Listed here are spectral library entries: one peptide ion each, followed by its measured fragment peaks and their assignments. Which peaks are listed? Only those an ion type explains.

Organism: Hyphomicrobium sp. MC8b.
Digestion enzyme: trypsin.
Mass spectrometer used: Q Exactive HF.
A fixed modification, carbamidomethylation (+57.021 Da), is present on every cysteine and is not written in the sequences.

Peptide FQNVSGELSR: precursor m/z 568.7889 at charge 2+
86.097;0.10[L/I immonium] 112.087;0.03[R-NH3 immonium] 120.081;1.00[F immonium] 175.119;0.16[y1] 243.110;0.03[internal QN] 259.107;0.13[b2-NH3]
276.135;0.19[b2] 375.234;0.04[y3] 561.296;0.09[y5] 648.331;0.27[y6] 747.396;0.10[y7] 844.412;0.04[y8-NH3]
861.444;0.31[y8] 972.473;0.07[y9-NH3]
Chance of being right: 99%

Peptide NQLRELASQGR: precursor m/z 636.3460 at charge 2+
101.071;0.18[Q immonium] 112.087;0.42[R-NH3 immonium] 158.092;0.62[y1-NH3] 175.119;0.85[y1] 216.097;0.19[internal SQ] 226.083;0.52[b2-NH3]
243.109;1.00[b2] 447.233;0.39[y4] 512.293;0.16[b4] 518.269;0.55[y5] 627.343;0.51[precursor-H2O++] 627.832;0.64[precursor-NH3++]
631.352;0.56[y6] 754.422;0.20[b6] 760.390;0.93[y7] 825.453;0.17[b7] 899.463;0.65[y8-NH3] 912.496;0.21[b8]
1012.548;0.81[y9-NH3] 1097.575;0.16[b10]
Chance of being right: 99%

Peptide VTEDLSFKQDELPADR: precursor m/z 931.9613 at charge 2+
173.129;0.28[a2] 175.119;0.72[y1] 183.113;0.19[b2-H2O] 201.123;0.37[b2] 213.085;0.05[internal TE-H2O] 231.098;0.07[internal TE]
245.077;0.12[internal ED] 276.171;0.15[internal FK] 312.156;0.16[b3-H2O] 328.115;0.06[internal TED-H2O] 346.125;0.52[internal TED] 358.163;0.04[internal EDL]
427.184;0.12[b4-H2O] 441.209;0.21[y4-NH3] 445.194;0.41[b4] 458.236;0.98[y4] 536.277;0.07[y9++] 571.321;0.49[y5]
609.808;0.04[y10++] 653.327;0.05[y11++] 700.364;0.55[y6] 709.867;0.12[y12++] 710.367;0.14[y12++ iso1] 767.386;0.07[y13++]
815.390;0.43[y7] 831.902;0.05[y14++] 882.427;0.16[y15++] 922.955;0.04[precursor-H2O++] 925.435;0.18[y8-H2O] 926.427;0.24[y8-NH3]
943.447;0.88[y8] 1048.528;0.04[b9] 1071.542;0.79[y9] 1218.613;0.53[y10] 1287.626;0.04[y11-H2O] 1288.612;0.07[y11-NH3]
1305.643;1.00[y11] 1418.723;0.20[y12] 1533.768;0.18[y13] 1662.784;0.13[y14]
Chance of being right: 99%

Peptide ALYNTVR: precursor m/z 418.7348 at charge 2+
72.081;0.19[V immonium] 74.061;0.02[T immonium] 86.097;1.00[L/I immonium] 112.087;0.02[R-NH3 immonium] 136.076;0.57[Y immonium] 157.133;0.63[a2]
158.092;0.06[y1-NH3] 173.128;0.05[internal TV-CO] 175.119;0.26[y1] 185.129;0.13[b2] 201.123;0.04[internal TV] 257.160;0.05[y2-NH3]
274.187;0.02[y2] 278.114;0.06[internal YN] 357.225;0.02[y3-H2O] 361.152;0.05[internal YNT-H2O] 375.237;0.08[y3] 379.160;0.02[internal YNT]
472.252;0.10[y4-NH3] 489.277;0.21[y4] 634.325;0.02[y5-H2O] 635.310;0.03[y5-NH3] 652.342;0.33[y5]
Chance of being right: 98%

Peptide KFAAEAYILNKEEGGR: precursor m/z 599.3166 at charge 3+
136.076;0.57[Y immonium] 143.081;0.26[internal AA] 158.092;0.08[y1-NH3] 173.092;0.07[internal AE-CO] 175.119;0.29[y1] 191.118;0.14[internal FA-CO]
201.087;0.33[internal AE] 219.113;0.33[internal FA] 258.161;0.07[b2-H2O] 272.123;0.54[internal AAE] 289.162;0.43[y3] 364.149;0.09[internal EAY]
418.201;0.43[y4] 547.243;0.59[y5] 618.322;0.24[b6] 675.341;0.41[y6] 772.357;0.14[y7-NH3] 781.383;0.50[b7]
789.386;0.85[y7] 885.436;0.22[y8-NH3] 894.461;0.25[b8] 902.472;1.00[y8] 1015.551;0.56[y9] 1161.586;0.08[y10-NH3]
1178.616;0.48[y10] 1249.634;0.11[y11] 1250.644;0.12[y11 iso1] 1378.686;0.08[y12]
Chance of being right: 99%